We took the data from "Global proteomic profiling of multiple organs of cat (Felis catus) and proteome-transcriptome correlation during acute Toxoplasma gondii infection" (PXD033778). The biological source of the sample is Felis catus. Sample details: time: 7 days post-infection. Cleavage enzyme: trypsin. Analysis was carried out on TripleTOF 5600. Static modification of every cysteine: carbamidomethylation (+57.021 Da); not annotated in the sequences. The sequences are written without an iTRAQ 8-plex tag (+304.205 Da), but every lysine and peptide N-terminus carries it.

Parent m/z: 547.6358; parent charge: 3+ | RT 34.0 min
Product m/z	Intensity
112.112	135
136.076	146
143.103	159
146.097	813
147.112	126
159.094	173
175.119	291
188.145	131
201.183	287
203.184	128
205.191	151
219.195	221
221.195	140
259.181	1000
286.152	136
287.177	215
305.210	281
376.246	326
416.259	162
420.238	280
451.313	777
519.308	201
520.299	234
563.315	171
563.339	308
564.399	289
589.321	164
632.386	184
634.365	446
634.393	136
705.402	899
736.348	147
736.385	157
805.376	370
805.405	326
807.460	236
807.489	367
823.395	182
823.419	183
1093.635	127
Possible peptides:
1. AGSSESIAAFIQR (0.99)
Molecular formula: C64[13C]7H117N20[15N]O23
Calculated mass: 1639.8836 Da
Bond coverage: 9 of 12
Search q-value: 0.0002
Protein match: Large proline-rich protein BAG6 (BAG6, A0ABI7ZFA7)
Order not fixed by the main ion series: G2-S3, S4-E5, I11-Q12
Peaks accounted for: 705.402: y6, 634.365: y5, 376.246: b1, 805.405: b6-18, 563.339: y4, 175.119: y1, 305.210: intact tag, 520.299: b3, 823.419: b6, 589.321: b4-18, 416.259: y3, 736.385: b5, 286.152: y2-17